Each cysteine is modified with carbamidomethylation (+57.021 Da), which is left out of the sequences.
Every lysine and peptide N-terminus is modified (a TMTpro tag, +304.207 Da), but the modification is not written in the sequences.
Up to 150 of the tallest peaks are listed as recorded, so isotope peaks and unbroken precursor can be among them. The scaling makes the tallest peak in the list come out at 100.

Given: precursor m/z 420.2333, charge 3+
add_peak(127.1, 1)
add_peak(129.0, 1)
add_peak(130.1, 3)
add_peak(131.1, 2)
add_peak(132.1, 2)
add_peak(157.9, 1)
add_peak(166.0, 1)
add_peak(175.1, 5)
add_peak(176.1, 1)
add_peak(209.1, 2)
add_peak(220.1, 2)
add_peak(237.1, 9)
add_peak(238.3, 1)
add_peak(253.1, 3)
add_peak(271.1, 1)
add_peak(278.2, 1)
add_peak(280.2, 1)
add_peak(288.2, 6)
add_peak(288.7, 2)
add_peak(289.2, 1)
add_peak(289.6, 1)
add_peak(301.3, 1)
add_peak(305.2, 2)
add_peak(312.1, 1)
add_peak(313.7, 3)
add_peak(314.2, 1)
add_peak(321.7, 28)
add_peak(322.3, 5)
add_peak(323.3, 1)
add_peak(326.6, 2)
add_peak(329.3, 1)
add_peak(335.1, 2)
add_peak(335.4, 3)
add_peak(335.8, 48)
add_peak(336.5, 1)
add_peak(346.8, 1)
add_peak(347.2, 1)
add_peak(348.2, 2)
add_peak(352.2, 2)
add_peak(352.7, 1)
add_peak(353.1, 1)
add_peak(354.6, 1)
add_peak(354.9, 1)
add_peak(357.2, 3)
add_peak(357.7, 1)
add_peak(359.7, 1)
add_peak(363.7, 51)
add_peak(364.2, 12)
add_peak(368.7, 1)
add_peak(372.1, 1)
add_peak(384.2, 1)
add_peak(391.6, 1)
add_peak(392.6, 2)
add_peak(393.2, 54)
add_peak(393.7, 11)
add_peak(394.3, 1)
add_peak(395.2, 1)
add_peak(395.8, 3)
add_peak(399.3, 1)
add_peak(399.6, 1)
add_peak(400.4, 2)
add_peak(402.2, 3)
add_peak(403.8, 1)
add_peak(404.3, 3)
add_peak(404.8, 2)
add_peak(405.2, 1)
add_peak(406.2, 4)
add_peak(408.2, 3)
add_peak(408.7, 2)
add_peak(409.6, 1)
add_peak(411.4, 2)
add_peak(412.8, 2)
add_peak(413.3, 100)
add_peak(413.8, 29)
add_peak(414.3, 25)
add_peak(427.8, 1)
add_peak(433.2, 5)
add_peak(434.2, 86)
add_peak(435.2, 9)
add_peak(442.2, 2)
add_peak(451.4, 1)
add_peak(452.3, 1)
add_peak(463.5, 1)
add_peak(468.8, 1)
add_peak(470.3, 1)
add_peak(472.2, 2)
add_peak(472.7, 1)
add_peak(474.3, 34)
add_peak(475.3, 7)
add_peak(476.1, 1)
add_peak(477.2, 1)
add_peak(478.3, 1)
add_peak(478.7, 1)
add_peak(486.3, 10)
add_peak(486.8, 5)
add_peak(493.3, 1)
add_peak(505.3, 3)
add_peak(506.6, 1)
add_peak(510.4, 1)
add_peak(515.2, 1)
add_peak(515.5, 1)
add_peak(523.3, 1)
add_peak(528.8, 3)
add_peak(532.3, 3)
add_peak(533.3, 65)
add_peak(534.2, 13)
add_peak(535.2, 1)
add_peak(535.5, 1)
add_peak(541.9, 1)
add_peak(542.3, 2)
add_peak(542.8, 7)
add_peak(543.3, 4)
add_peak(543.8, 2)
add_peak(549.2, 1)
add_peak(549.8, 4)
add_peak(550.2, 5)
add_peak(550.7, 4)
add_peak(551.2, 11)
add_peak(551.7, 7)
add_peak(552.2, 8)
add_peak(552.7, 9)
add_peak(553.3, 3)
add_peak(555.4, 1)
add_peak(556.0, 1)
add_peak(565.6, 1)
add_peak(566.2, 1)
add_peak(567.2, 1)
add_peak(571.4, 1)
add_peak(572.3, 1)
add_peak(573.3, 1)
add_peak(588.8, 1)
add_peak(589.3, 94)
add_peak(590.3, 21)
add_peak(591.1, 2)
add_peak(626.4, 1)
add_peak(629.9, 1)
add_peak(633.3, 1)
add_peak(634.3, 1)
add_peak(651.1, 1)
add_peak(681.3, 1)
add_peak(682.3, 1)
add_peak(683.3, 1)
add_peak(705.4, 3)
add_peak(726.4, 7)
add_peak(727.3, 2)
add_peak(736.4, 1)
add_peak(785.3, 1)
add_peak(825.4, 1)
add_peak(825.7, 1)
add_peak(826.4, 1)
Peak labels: 175.1 y1; 288.2 y2; 474.3 y3; 589.3 y4; 726.4 y5; 363.7 y5²⁺; 413.3 y6²⁺; 434.2 b1; 533.3 b2; 335.8 b3²⁺; 393.2 b4²⁺; 486.3 b5²⁺; 542.8 b6²⁺; 406.2 a1; 435.2 b1 M+1; 475.3 y3 M+1; 534.2 b2 M+1; 590.3 y4 M+1; 727.3 y5 M+1
Best hit: EVHDWIR
Confidence: 99%
Could also be: none
PTMs: only the fixed ones | Elemental formula: C51[13C]7H88N14[15N]2O15 | Matched intensity: 65% | Cleavages seen: 6 of 6 | Source protein: ThiJ/PfpI family protein (KY5_0869, A0A291Q318) | Neutral mass: 1257.678 Da | Termini: one end was not made by the enzyme

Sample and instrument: The origin of the sample is Streptomyces formicae. Cleaved with trypsin. MS instrument: Orbitrap Eclipse | fragmentation: CID. MS2 resolution: low (0.5 m/z tolerance).